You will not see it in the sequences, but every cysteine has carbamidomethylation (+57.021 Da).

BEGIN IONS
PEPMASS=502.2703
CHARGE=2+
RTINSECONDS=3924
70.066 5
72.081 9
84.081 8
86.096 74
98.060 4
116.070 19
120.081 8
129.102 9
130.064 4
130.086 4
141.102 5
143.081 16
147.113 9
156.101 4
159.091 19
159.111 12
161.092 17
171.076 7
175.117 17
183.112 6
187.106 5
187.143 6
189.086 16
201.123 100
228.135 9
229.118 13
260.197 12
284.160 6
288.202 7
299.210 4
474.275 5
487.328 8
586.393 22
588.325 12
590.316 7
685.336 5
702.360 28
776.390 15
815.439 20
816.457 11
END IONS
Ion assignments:
ion	m/z
y1 +R	175.117
y2 +L	288.202
y3 +W	474.275
y4 +N	588.325
y5 +N	702.360
y6 +L	815.439
b2 +ST	189.086
y5-NH3	685.336
b2-H2O	171.076
b3-H2O	284.160
a2	161.092
imm(L/I)	86.096
imm(W)	159.091
Call: STLNNWLR - 0.99
PTMs: none
Chemical formula: C44H70N14O13
Calculated monoisotopic mass: 1002.5247 Da
Intensity explained: 41%
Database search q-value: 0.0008
Source protein: ISWI chromatin-remodeling complex ATPase ISW1 (ISW1, P38144)
Position in protein: 255-262
Organism: Saccharomyces cerevisiae

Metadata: Sample from Saccharomyces cerevisiae. The sample: strain: S288c (ATCC 204508); material: tryptic digest of whole cells with spiked-in protein digests; spike-in mixture: sample 1. Digestion: trypsin. The spectra come from Q Exactive, and fragmentation was by HCD.